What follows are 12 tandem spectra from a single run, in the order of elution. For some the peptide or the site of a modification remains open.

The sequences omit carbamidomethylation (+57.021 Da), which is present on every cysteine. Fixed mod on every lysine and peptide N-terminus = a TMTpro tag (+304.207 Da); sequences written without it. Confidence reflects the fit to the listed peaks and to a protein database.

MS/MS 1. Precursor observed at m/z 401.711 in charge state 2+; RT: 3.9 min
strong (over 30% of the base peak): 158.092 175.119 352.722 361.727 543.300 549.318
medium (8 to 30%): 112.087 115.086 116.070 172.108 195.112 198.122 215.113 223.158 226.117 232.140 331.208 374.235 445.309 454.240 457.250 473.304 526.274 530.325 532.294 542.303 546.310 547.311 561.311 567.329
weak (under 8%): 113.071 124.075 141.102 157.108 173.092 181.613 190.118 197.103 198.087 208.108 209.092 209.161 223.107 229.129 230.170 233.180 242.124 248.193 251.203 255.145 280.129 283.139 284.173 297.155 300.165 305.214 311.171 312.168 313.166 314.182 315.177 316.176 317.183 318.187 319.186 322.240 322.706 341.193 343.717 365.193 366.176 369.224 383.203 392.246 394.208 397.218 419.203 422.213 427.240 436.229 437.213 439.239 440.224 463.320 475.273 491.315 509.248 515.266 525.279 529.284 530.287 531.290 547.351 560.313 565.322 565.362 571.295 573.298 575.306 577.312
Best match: unidentified

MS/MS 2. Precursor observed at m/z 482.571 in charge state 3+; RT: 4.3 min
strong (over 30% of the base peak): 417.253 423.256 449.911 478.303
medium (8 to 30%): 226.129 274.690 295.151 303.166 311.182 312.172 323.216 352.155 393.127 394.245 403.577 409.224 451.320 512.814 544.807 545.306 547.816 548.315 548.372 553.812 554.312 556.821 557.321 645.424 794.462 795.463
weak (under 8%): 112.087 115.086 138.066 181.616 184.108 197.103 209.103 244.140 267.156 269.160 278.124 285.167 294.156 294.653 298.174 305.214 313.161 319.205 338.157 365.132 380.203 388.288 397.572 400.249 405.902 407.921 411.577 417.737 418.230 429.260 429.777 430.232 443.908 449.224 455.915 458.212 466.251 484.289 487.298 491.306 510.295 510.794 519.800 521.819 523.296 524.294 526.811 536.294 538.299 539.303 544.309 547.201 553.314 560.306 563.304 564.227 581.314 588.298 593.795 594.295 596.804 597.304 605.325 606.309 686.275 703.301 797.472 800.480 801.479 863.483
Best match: unknown

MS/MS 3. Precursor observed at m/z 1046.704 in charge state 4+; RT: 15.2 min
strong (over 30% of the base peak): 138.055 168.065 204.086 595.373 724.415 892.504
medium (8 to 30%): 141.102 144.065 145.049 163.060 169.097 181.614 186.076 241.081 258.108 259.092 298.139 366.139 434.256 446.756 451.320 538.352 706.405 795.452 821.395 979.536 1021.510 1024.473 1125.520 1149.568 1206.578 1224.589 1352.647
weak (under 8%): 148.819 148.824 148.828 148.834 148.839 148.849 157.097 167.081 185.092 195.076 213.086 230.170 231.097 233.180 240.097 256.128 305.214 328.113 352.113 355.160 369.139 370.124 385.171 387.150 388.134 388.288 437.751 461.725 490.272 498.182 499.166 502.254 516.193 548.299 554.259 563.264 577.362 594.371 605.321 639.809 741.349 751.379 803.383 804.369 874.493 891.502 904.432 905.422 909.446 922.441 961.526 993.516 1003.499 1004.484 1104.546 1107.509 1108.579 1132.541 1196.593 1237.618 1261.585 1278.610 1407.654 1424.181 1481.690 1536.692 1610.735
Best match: not identified

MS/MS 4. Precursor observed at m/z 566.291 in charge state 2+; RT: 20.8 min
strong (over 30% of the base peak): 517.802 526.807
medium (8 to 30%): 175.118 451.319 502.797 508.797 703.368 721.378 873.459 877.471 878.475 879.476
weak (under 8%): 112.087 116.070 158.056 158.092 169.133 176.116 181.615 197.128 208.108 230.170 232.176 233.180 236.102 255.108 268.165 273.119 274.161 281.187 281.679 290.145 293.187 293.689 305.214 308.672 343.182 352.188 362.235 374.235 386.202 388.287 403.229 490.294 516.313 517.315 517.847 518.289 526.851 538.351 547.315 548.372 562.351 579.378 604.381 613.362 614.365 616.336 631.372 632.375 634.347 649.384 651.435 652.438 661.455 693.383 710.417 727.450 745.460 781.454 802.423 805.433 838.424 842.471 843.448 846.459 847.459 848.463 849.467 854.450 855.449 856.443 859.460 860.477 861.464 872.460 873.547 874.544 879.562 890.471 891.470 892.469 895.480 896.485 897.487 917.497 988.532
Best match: GS[Phospho]SLLDR (prob. 45%) / GSS[Phospho]LLDR (prob. 30%)
Labelled peaks for the leading candidate: 112.087 imm(R-NH3) | 158.092 y1-NH3 | 175.118 y1 | 273.119 y2-NH3 | 290.145 y2 | 305.214 intact tag | 362.235 b1 | 386.202 y3-NH3 | 403.229 y3 | 516.313 y4 | 518.289 b3-H3PO4 | 631.372 b4-H3PO4

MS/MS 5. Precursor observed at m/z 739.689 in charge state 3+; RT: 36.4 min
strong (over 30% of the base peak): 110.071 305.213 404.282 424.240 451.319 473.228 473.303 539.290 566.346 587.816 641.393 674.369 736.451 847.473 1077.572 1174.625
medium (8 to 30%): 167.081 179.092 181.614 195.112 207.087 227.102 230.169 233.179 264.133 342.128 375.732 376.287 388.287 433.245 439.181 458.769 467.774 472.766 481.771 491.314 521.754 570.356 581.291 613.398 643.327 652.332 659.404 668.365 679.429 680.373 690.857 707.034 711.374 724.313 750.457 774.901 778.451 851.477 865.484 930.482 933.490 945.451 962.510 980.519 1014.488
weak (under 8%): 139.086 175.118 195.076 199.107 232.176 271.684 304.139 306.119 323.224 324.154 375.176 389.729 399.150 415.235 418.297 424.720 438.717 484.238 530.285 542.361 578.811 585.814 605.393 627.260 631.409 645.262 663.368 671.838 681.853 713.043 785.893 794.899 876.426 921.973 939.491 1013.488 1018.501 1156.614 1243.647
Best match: unassigned

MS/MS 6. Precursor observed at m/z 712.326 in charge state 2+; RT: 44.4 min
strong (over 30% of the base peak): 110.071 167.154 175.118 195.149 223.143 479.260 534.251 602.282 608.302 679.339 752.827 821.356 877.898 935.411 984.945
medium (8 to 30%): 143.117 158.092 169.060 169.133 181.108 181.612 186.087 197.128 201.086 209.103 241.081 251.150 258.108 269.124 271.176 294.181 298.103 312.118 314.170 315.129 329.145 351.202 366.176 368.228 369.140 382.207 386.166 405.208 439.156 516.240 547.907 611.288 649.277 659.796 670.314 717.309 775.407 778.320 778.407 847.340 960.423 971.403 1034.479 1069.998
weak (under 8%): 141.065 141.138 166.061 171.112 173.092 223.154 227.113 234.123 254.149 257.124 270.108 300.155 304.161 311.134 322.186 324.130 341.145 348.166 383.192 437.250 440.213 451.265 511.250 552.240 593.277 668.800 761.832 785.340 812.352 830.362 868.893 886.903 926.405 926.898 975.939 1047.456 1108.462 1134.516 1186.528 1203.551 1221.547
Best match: unassigned

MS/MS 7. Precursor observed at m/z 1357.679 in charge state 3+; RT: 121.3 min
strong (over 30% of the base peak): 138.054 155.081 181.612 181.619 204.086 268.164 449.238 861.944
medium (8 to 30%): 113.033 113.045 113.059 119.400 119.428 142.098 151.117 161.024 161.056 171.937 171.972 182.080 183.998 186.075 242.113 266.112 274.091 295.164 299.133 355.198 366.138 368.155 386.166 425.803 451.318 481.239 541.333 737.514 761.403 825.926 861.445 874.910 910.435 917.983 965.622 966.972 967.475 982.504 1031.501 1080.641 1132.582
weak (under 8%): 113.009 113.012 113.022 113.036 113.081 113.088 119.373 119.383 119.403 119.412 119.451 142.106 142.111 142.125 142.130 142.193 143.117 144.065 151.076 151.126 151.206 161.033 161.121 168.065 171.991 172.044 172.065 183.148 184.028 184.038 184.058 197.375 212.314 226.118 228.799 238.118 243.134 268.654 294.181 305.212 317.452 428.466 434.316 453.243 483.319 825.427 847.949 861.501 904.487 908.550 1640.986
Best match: no reliable match

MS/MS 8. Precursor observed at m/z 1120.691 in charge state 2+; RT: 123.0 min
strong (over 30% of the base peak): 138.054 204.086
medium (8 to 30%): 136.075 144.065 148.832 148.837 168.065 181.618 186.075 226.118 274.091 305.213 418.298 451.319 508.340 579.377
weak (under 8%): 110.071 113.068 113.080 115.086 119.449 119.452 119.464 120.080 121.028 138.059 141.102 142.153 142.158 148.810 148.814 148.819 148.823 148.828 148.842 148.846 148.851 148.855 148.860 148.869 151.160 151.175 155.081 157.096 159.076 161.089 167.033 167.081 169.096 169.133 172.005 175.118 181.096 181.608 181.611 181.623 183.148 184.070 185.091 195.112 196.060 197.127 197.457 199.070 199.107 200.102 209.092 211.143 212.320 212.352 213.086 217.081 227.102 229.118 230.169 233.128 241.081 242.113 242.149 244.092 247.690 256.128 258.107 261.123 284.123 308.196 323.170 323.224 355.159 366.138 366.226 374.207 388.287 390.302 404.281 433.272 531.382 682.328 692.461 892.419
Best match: unknown

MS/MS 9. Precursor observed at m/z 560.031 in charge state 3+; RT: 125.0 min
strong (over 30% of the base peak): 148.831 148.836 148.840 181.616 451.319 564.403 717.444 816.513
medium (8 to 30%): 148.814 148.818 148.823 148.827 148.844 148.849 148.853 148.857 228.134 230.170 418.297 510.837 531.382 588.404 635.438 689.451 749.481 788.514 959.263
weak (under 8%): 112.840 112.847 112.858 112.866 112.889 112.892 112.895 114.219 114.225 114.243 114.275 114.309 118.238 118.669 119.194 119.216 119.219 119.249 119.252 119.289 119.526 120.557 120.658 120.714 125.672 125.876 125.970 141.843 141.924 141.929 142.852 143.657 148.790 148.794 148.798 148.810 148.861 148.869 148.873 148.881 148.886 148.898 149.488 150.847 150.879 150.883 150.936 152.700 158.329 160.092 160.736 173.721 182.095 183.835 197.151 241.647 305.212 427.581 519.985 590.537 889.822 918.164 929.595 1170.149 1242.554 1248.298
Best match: no confident match

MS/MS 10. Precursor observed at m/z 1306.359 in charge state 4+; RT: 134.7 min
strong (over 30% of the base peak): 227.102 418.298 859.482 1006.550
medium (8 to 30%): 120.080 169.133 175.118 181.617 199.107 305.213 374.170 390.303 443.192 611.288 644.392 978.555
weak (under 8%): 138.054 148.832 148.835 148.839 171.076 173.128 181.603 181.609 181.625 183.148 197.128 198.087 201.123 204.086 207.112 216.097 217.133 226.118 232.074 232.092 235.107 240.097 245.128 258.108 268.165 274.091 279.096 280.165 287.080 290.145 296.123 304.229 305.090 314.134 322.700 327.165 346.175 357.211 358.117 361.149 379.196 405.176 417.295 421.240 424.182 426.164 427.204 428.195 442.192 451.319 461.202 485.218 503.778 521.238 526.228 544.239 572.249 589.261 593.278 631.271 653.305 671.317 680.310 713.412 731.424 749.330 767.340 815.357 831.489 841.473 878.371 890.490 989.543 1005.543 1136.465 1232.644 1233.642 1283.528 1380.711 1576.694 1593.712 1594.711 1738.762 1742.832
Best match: unidentified

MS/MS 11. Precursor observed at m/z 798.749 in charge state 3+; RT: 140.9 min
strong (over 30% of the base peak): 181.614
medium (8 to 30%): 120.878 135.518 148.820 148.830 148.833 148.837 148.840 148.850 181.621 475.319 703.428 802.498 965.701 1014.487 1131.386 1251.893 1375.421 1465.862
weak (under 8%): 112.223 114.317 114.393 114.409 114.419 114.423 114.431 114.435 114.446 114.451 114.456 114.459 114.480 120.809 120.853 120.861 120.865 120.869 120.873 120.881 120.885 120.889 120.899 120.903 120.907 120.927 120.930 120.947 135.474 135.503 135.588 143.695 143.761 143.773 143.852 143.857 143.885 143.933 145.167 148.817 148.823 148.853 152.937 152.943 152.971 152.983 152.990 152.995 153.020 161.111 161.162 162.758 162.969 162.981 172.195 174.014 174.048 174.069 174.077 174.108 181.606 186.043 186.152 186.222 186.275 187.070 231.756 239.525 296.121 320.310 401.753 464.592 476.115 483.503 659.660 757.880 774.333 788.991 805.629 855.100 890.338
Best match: unassigned

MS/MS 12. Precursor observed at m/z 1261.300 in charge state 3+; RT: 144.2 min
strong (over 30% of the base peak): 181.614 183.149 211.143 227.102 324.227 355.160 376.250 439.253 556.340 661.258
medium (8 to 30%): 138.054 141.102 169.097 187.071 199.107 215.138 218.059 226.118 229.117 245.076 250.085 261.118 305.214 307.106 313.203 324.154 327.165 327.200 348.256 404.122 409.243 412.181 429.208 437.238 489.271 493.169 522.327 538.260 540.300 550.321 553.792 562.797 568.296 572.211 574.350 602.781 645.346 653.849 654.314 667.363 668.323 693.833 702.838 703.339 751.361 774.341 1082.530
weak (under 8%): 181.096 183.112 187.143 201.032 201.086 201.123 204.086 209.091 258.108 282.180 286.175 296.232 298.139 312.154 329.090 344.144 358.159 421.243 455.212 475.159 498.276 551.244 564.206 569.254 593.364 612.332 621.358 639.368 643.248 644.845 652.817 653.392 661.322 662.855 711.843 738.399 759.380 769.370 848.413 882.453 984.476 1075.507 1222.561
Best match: unassigned

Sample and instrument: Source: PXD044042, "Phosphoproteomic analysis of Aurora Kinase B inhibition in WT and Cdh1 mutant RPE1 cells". The specimen is from Homo sapiens. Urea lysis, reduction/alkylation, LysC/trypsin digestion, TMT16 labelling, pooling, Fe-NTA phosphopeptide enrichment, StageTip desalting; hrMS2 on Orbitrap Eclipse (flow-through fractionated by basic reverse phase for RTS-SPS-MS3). The digesting enzyme was trypsin. Instrument used: Orbitrap Eclipse. Fragmentation used: HCD.